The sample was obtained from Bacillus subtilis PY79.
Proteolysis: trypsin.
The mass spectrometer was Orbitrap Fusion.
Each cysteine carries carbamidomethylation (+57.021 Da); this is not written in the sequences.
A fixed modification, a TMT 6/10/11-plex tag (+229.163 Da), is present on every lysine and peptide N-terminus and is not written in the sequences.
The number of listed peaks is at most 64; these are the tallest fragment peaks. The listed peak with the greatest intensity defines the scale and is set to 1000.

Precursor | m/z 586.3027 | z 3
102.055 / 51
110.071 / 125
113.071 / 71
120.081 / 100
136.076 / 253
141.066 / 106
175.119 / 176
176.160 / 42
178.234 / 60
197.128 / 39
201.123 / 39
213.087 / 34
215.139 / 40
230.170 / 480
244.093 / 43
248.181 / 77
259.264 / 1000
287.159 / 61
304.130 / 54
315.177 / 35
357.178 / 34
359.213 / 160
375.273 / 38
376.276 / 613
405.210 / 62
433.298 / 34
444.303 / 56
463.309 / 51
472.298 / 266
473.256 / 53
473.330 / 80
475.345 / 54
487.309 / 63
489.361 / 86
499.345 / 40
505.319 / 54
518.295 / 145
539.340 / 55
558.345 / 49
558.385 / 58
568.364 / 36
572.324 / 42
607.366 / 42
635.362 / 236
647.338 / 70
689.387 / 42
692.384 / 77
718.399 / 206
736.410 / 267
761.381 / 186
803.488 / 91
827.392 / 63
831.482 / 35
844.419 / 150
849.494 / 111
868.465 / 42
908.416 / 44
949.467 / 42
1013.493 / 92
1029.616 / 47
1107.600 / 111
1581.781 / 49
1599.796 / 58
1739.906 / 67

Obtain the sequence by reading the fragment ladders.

With a charge of 3+, the precursor at m/z 586.3027 amounts to 1755.886 Da as a neutral molecule.

In the y series, reading runs from the C-terminus and begins at water plus a proton (19.018):
y1 175.119: +156.101 = R
y3 405.210: +230.091 = a mass that would fit E + T, or M + V
y4 518.295: +113.085 = L/I
y5 647.338: +129.043 = E
y6 761.381: +114.043 = N
y7 908.416: +147.035 = M(+15.99)
The last y ion falls 848.48 short of MH+, which corresponds to a gap, not read here

In the b series, reading runs from the N-terminus and begins at a proton (1.007):
b1 359.213: +358.206 = E with the terminal +229.16
b2 472.298: +113.085 = L/I
b3 635.362: +163.064 = Y
b4 736.410: +101.048 = T
b5 849.494: +113.084 = L/I

Reading, N- to C-terminus: ELYTLM(ox)NEL[gap 230.091]R (unresolved stretches are given as masses). Any L could be I.

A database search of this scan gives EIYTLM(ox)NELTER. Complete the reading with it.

230.091 = TE (calculated 230.090)
Whole peptide: calculated 1755.892 Da, measured 1755.886.

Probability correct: 99%
Peak identities: immonium E 102.055, immonium Y 136.076, y1 175.119, intact tag 230.170, internal NEL 357.178, b1 359.213, y3 405.210, a2 444.303, b2 472.298, y4 518.295, a3 607.366, b3 635.362, y5 647.338, b4-H2O 718.399, b4 736.410, y6 761.381, b5-H2O 831.482, y7-CH4SO 844.419, b5 849.494, y7 908.416